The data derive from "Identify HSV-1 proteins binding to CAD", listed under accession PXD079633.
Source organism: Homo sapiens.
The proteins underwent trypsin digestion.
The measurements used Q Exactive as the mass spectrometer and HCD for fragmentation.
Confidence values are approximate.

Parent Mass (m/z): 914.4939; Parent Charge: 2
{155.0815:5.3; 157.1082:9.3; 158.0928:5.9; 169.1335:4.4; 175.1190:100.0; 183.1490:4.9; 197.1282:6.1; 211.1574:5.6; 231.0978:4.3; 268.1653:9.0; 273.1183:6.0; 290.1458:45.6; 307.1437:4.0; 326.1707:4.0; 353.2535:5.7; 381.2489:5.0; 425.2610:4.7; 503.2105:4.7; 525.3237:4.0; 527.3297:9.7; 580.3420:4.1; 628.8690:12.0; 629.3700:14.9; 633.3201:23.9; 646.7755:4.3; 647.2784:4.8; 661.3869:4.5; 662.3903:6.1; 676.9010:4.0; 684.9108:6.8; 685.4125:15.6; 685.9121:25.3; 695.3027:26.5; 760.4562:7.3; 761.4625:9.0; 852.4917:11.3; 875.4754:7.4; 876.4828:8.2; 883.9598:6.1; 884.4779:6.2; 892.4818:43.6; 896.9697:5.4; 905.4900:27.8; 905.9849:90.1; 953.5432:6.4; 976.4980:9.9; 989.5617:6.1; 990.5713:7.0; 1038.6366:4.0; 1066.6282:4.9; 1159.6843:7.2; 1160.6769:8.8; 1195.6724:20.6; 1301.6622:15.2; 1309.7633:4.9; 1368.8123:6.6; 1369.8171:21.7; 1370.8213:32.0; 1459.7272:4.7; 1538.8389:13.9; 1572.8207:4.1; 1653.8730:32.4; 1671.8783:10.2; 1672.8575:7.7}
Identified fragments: y1 = 175.1190; y2 = 290.1458; y5 = 633.3201; y8 = 976.4980; y11 = 1301.6622; y13 = 1459.7272; y14 = 1572.8207; y15 = 1671.8783; b5 = 527.3297; b8 = 852.4917; b9 = 953.5432; b10 = 1066.6282; b11 = 1195.6724; b14 = 1538.8389; b15 = 1653.8730; y1-H2O = 157.1082; y1-NH3 = 158.0928; y2-NH3 = 273.1183; y4-NH3 = 503.2105; a10 = 1038.6366; prec-H2O 2+ = 905.4900; prec-NH3 2+ = 905.9849; internal-PV-CO = 169.1335; internal-PV = 197.1282; internal-ET = 231.0978; internal-PVE = 326.1707
Proposed sequence: RVLGTPVETIELTEDR
Assignment confidence: 99%
Alternatives: none found
Modifications: none
Calculated monoisotopic mass: 1826.9738 Da
Intensity explained: 56%
Protein match: Multifunctional protein CAD (CAD, P27708)
Species: Homo sapiens
Neutral mass: 1826.973 Da
Cleavage: one end was not made by the enzyme
Order taken from the database: G4-T5, P6-E8, L12-E14